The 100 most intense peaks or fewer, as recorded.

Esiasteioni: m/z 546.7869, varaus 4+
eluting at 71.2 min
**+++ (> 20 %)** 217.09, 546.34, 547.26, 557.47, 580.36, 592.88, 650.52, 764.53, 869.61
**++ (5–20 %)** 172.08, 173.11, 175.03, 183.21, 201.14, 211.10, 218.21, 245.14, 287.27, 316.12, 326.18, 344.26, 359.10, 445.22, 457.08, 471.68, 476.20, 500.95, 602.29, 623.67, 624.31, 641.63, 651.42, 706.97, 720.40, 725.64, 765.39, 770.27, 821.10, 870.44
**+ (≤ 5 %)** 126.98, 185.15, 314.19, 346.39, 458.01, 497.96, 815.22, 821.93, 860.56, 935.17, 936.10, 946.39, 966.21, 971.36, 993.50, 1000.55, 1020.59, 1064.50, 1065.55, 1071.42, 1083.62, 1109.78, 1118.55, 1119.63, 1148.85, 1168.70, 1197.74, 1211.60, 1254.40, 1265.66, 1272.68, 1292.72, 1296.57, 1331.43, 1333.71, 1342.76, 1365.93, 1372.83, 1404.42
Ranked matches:
1. MLAMPLDLDALSPEERRAR	0.99
PTMs: none
Molecular formula: C92H158N28O29S2
Precursor mass error: -0.3 ppm
Backbone bonds with an ion: 10 of 18
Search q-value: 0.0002
Precursor neutral mass: 2183.118 Da
Stretches of unproven order: M1-L2, D9-A10, L11-E14, E15-A18
Fragment annotation: 175.03 = y1, 344.26 = y5^2, 557.47 = y9^2, 650.52 = y11^2, 706.97 = y12^2, 471.68 = y12^3, 764.53 = y13^2, 821.10 = y14^2, 869.61 = y15^2, 580.36 = y15^3, 935.17 = y16^2, 623.67 = y16^3, 245.14 = b2, 316.12 = b3, 860.56 = y15-H2O^2, 217.09 = a2, 500.95 = b9^2 or y8^2, 592.88 = y10^2 or b11^2

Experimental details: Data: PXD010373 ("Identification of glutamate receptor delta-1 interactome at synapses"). The sample comes from Mus musculus. Experimental condition: strain: Swiss; material: brain synaptic membrane fraction; time: postnatal day 15; extract: immunoprecipitation, on-bead tryptic digest. Digest: trypsin. MS2 spectra: HCD, acquired on Orbitrap Fusion Lumos. The fragment scans are low resolution (about ±0.5 m/z).